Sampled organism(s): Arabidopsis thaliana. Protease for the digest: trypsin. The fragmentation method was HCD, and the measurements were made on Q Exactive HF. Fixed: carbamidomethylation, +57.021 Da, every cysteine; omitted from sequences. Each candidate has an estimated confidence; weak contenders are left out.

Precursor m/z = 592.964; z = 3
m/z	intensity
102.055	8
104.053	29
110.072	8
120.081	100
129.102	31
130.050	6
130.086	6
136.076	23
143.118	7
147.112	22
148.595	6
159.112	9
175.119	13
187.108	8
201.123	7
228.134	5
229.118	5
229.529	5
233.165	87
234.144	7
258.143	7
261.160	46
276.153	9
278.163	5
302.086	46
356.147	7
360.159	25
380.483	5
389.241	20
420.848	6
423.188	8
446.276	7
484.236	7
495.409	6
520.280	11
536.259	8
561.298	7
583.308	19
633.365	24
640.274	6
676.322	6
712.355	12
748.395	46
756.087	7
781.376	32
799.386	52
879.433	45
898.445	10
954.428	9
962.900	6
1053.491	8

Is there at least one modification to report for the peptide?
Nope.

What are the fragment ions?
y1 (147.112), y2 (276.153), y3 (389.241), y4 (520.280), y5 (633.365), y6 (748.395), y7 (879.433), b4 (484.236), b5 (583.308), b6 (712.355), b7 (799.386), b8 (898.445), y1-H2O (129.102), y1-NH3 (130.086), y2-H2O (258.143), b7-H2O (781.376), int(PEE) (356.147), int(MDL) (360.159), immonium E (102.055), immonium M (104.053)

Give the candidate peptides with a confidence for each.
KPEEVESVMDLMLEK (99%)

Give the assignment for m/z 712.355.
m/z 712.355 is due to b6, that is, the first 6 residues (KPEEVE), charge 1+.

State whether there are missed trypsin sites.
Missed sites: 0.